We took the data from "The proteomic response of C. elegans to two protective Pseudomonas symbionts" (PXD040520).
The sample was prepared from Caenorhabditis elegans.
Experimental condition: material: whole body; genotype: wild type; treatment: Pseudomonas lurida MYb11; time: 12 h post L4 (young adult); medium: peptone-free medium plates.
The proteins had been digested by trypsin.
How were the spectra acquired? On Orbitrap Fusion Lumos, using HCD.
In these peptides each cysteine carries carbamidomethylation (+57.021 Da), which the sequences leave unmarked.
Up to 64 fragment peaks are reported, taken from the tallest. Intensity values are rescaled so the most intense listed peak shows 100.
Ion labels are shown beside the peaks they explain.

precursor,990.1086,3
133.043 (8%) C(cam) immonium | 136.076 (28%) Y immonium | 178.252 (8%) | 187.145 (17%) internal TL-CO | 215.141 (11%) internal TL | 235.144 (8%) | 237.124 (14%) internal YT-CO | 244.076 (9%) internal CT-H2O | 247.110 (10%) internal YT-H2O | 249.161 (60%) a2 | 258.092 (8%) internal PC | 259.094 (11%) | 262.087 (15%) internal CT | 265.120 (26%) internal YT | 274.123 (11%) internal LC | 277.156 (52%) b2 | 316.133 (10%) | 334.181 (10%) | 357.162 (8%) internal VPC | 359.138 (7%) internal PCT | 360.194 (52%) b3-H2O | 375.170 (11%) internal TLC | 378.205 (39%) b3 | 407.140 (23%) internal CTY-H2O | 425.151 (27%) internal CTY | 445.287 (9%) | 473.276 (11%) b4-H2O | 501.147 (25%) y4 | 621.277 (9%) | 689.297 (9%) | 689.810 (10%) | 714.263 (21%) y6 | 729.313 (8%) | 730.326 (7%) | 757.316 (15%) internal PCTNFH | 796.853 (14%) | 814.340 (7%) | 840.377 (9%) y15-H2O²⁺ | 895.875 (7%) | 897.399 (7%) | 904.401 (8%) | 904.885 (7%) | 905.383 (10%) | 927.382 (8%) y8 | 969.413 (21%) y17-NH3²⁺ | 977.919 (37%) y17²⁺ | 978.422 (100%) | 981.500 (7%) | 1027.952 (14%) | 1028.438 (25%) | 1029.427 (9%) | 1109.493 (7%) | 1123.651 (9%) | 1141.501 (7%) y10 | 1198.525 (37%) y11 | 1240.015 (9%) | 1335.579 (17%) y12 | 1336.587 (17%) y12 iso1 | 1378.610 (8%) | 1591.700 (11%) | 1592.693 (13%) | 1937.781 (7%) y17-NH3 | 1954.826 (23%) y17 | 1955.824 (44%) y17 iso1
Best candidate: LYTLCTYVPCTNFHGLTNVNVDSEE plus a sodium ion in place of a proton (+21.982 Da), site not determined
Chance of being right: 0.40
Alternative assignments: anything else (0.60)
Neutral mass: 2967.304 Da